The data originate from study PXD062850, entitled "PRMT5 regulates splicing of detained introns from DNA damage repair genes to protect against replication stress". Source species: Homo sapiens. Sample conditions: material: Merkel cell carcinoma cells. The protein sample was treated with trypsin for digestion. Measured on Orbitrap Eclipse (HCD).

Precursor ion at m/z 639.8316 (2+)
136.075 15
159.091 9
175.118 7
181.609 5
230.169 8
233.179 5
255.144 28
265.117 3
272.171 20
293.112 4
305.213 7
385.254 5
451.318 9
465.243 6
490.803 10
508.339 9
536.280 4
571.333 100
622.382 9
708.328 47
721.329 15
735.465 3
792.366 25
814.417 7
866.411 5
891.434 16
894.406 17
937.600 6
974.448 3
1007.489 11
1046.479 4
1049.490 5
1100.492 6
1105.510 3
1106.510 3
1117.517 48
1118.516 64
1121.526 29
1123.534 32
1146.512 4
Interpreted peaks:
175.118 → y1 +R
272.171 → y2 +P
385.254 → y3 +L
571.333 → y4 +W
814.417 → y7 +AGD
465.243 → b1 +(+304.21)-C(+57.02)
536.280 → b2 +A
708.328 → b4 +GD
894.406 → b5 +W
1007.489 → b6 +L
255.144 → y2-NH3
866.411 → a5
159.091 → imm. W
305.213 → cleaved tag
Best match: (+304.21)-C(+57.02)AGDWLPR
Estimated confidence: secure, 99%
Backbone bonds with an ion: 6 of 7
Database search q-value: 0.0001
Species: Homo sapiens
Stretches of unproven order: G3-D4